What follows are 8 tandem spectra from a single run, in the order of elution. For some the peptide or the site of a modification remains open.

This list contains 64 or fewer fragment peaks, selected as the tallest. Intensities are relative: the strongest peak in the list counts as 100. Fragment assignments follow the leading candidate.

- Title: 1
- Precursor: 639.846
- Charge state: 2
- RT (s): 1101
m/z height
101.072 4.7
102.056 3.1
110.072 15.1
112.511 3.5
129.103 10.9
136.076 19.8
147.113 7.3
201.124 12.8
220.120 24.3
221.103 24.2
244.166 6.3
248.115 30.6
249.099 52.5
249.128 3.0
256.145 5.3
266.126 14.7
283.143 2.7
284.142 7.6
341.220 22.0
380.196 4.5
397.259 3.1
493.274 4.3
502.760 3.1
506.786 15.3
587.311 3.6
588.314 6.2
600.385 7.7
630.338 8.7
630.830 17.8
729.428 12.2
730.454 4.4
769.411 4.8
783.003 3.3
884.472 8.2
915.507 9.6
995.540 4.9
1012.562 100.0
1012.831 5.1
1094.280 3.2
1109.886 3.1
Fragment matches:
m/z 147.113: y1 +K
m/z 244.166: y2 +P
m/z 600.385: y5 +LSR
m/z 729.428: y6 +E
m/z 915.507: y7 +W
m/z 1012.562: y8 +P
m/z 506.786: y8 2+
m/z 266.126: b2 +QH
m/z 129.103: y1-H2O
m/z 995.540: y8-NH3
m/z 248.115: b2-H2O
m/z 249.099: b2-NH3
m/z 101.072: a1
m/z 630.338: parent-H2O 2+
m/z 630.830: parent-NH3 2+
m/z 201.124: internal LS
m/z 256.145: internal PW-CO
m/z 284.142: internal PW
m/z 102.056: Imm-E
m/z 110.072: Imm-H
Proposed sequence: QHPWELSRPK at M+1 (prob. 99%)

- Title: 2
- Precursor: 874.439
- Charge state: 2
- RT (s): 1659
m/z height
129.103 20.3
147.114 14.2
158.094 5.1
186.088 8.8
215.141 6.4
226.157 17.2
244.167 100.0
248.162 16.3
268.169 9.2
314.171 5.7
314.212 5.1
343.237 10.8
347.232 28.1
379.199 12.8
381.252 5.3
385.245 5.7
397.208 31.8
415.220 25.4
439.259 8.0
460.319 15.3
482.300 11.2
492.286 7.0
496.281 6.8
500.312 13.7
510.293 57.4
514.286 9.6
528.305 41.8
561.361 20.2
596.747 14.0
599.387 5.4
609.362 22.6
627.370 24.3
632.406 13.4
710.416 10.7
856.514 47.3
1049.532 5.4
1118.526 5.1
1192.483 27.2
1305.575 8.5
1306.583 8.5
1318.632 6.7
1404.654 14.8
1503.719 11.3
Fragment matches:
m/z 147.114: y1 +K
m/z 244.167: y2 +P
m/z 343.237: y3 +V
m/z 186.088: b2 +NA
m/z 1192.483: b11
m/z 596.747: b11 2+
m/z 1305.575: b12 +I
m/z 1404.654: b13 +V
m/z 1503.719: b14 +V
m/z 129.103: y1-H2O
m/z 226.157: y2-H2O
m/z 158.094: a2
m/z 1306.583: b12 13C
Proposed sequence: NATGMKEDETDIVVPK at M+1 (prob. 90%)

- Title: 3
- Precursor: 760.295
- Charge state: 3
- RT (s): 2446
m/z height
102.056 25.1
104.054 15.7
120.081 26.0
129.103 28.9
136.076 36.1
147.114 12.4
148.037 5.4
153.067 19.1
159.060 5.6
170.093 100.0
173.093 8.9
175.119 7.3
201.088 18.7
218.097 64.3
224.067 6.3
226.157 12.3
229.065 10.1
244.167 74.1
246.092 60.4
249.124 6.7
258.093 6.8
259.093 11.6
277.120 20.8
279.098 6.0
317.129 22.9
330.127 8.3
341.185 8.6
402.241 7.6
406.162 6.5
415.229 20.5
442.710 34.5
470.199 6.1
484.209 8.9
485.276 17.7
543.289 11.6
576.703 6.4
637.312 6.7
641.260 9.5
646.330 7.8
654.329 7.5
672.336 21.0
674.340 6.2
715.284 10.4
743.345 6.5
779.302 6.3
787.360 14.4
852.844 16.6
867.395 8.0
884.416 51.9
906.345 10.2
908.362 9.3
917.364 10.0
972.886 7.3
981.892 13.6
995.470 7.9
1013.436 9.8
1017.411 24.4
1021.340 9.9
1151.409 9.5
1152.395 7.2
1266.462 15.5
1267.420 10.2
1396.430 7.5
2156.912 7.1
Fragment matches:
m/z 147.114: y1 +K
m/z 244.167: y2 +P
m/z 415.229: y4 +GN
m/z 543.289: y5 +Q
m/z 672.336: y6 +E
m/z 787.360: y7 +D
m/z 884.416: y8 +P
m/z 442.710: y8 2+
m/z 779.302: y13 2+
m/z 852.844: y14 2+ +F
m/z 917.364: y15 2+ +E
m/z 981.892: y16 2+ +E
m/z 1017.411: y17 2+ +A
m/z 246.092: b2 +NM
m/z 317.129: b3 +A
m/z 1151.409: b9
m/z 129.103: y1-H2O
m/z 226.157: y2-H2O
m/z 341.185: y3-NH3
m/z 654.329: y6-H2O
m/z 867.395: y8-NH3
m/z 908.362: y15-H2O 2+
m/z 972.886: y16-H2O 2+
m/z 229.065: b2-NH3
m/z 218.097: a2
m/z 173.093: internal AE-CO
m/z 201.088: internal AE
m/z 249.124: internal EF-CO
m/z 259.093: internal EE
m/z 277.120: internal EF
m/z 279.098: internal YD
m/z 406.162: internal EEF
m/z 641.260: internal PDEQGN
m/z 102.056: Imm-E
m/z 104.054: Imm-M
m/z 120.081: Imm-F
m/z 136.076: Imm-Y
Proposed sequence: NMAEEFEYDDEPDEQGNPK with a sodium ion in place of a proton (+21.982 Da); the site is not settled (prob. 90%)

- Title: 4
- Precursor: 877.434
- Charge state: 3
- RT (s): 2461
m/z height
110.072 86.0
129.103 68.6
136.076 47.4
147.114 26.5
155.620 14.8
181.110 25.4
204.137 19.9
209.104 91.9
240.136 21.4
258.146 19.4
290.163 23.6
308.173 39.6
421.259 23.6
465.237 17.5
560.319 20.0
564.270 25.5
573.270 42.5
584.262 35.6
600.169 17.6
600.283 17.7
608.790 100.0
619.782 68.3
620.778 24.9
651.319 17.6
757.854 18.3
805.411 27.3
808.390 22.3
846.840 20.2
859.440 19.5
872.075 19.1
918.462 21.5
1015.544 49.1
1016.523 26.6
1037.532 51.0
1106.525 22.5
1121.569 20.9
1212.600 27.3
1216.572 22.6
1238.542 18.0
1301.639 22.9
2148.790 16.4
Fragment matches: no assignments
Proposed sequence: none found

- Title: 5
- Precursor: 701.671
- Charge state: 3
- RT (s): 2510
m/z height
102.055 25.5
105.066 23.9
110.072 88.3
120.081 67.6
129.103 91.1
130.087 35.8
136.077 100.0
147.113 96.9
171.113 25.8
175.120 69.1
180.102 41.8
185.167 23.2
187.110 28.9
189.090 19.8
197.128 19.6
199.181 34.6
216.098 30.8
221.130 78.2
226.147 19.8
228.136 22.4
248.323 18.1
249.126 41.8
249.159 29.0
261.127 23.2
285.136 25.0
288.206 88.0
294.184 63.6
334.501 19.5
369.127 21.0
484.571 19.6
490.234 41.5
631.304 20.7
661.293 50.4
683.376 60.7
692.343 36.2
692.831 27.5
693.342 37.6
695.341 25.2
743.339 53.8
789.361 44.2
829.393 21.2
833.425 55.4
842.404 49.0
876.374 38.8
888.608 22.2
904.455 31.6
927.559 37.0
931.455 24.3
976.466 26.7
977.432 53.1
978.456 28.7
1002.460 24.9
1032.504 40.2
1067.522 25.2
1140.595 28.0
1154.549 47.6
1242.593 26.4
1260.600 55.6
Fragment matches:
m/z 147.113: y1 +K
m/z 294.184: y2 +F
m/z 661.293: y5 +HDD
m/z 789.361: y7 +GA
m/z 876.374: y8 +S
m/z 977.432: y9 +T
m/z 1260.600: y12 +PSV
m/z 829.393: y15 2+ +LHF
m/z 187.110: b2 +VS
m/z 695.341: b6
m/z 842.404: b7 +F
m/z 978.456: b18 2+
m/z 129.103: y1-H2O
m/z 130.087: y1-NH3
m/z 1242.593: y12-H2O
m/z 216.098: internal SGA
m/z 102.055: Imm-E
m/z 110.072: Imm-H
m/z 120.081: Imm-F
Proposed sequence: VSEELHFPSVTSGAHDDFK at M+1 (prob. 99%)

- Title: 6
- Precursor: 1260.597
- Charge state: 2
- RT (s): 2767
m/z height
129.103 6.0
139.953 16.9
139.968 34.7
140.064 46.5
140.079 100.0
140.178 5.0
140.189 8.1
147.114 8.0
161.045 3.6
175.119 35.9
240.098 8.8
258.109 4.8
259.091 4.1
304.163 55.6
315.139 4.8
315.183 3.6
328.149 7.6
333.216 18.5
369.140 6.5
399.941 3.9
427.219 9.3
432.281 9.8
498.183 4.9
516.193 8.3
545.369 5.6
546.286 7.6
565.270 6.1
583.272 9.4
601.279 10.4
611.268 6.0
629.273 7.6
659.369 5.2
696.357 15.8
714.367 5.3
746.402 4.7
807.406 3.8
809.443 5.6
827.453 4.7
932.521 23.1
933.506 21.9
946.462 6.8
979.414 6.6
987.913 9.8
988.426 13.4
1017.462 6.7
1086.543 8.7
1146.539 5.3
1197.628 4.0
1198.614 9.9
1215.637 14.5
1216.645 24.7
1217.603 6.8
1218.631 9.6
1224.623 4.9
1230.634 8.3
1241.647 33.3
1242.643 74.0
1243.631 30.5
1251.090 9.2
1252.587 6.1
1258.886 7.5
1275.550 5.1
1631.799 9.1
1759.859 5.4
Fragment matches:
m/z 147.114: y1 +K
m/z 333.216: y3 +SV
m/z 432.281: y4 +V
m/z 545.369: y5 +I
m/z 1631.799: y14
m/z 1759.859: y15 +K
m/z 258.109: b2 +EQ
m/z 516.193: b4 +EE
m/z 629.273: b5 +I
m/z 1017.462: b8 +MKE
m/z 1275.550: b10 +EE
m/z 987.913: b16 2+
m/z 129.103: y1-H2O
m/z 240.098: b2-H2O
m/z 369.140: b3-H2O
m/z 498.183: b4-H2O
m/z 611.268: b5-H2O
m/z 979.414: b16-NH3 2+
m/z 1251.090: parent-H2O 2+
Proposed sequence: EQEEIMKEEEQQEENAIVSVK at M+1 (prob. 95%)

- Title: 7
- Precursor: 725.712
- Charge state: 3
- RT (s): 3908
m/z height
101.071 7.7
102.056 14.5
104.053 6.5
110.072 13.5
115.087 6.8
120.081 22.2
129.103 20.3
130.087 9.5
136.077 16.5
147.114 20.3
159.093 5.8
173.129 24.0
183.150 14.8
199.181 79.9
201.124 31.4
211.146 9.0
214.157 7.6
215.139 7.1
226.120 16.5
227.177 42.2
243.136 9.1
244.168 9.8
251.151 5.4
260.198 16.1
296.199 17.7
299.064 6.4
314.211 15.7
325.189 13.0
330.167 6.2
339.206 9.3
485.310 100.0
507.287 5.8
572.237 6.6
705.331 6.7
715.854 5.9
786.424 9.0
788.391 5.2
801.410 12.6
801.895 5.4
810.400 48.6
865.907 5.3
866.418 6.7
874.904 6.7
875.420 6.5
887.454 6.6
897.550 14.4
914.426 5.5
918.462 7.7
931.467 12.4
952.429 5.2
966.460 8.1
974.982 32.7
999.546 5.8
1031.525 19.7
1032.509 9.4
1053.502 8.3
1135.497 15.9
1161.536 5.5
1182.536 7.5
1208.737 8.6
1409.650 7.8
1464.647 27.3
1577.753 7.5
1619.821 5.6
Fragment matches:
m/z 147.114: y1 +K
m/z 260.198: y2 +L
m/z 485.310: y4 +PQ
m/z 801.410: y7 +NSD
m/z 952.429: y8 +E(na)
m/z 1053.502: y9 +T
m/z 1182.536: y10 +E
m/z 1409.650: y12 +NI
m/z 705.331: y12 2+
m/z 1619.821: y14 +PL
m/z 810.400: y14 2+
m/z 874.904: y15 2+ +E
m/z 931.467: y16 2+ +L
m/z 974.982: y17 2+ +S
m/z 1031.525: y18 2+ +L
m/z 227.177: b2 +IL
m/z 314.211: b3 +S
m/z 129.103: y1-H2O
m/z 130.087: y1-NH3
m/z 801.895: y14-NH3 2+
m/z 865.907: y15-H2O 2+
m/z 866.418: y15-NH3 2+
m/z 966.460: y17-NH3 2+
m/z 296.199: b3-H2O
m/z 199.181: a2
m/z 173.129: internal LS-CO
m/z 183.150: internal PL-CO
m/z 201.124: internal LS
m/z 211.146: internal PL
m/z 215.139: internal LE-CO
m/z 226.120: internal PQ
m/z 243.136: internal LE
m/z 325.189: internal PLN
m/z 330.167: internal SLE
m/z 339.206: internal PQL
m/z 101.071: Imm-Q
m/z 102.056: Imm-E
Proposed sequence: ILSLEPLNIETENSDPQLK plus a sodium ion in place of a proton (+21.982 Da), site not determined (prob. 90%)

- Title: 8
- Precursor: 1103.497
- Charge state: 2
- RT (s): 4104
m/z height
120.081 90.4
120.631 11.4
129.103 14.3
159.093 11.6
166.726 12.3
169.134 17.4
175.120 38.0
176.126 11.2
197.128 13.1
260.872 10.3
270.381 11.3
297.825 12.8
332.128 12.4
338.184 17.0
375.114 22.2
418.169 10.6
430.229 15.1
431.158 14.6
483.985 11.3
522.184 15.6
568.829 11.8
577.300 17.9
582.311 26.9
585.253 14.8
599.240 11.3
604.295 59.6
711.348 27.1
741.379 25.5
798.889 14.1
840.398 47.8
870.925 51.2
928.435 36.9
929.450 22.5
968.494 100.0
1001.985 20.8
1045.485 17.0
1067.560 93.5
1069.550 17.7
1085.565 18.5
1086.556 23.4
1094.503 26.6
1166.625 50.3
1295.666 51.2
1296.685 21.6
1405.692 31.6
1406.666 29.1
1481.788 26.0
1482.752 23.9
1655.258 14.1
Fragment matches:
m/z 175.120: y1 +R
m/z 338.184: y2 +Y
m/z 582.311: y4 +MI
m/z 711.348: y5 +E
m/z 840.398: y6 +E
m/z 968.494: y7 +K
m/z 1067.560: y8 +V
m/z 1166.625: y9 +V
m/z 1295.666: y10 +E
m/z 741.379: y11 2+ +W
m/z 798.889: y12 2+ +D
m/z 870.925: y14 2+ +GS
m/z 928.435: y15 2+ +N(deam)
m/z 1045.485: y17 2+ +SF
m/z 522.184: b5
m/z 332.128: b3-H2O
m/z 375.114: internal N(deam)GSD
m/z 431.158: internal DWE
m/z 120.081: Imm-F
m/z 159.093: Imm-W
Proposed sequence: DSFN(deam)GSDWEVVKEEMIYR at M+1 (prob. 90%)

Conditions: Sample origin: Saccharomyces cerevisiae. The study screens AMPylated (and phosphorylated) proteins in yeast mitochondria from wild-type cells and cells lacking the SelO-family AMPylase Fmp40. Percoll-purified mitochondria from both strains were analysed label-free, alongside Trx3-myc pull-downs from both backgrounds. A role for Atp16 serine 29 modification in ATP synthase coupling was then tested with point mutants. Conditions of this sample: material: mitochondria; genotype: wild type; method: Orbitrap Exploris 480, DDA positive mode. The peptides result from digestion with trypsin. Fragmentation used: HCD.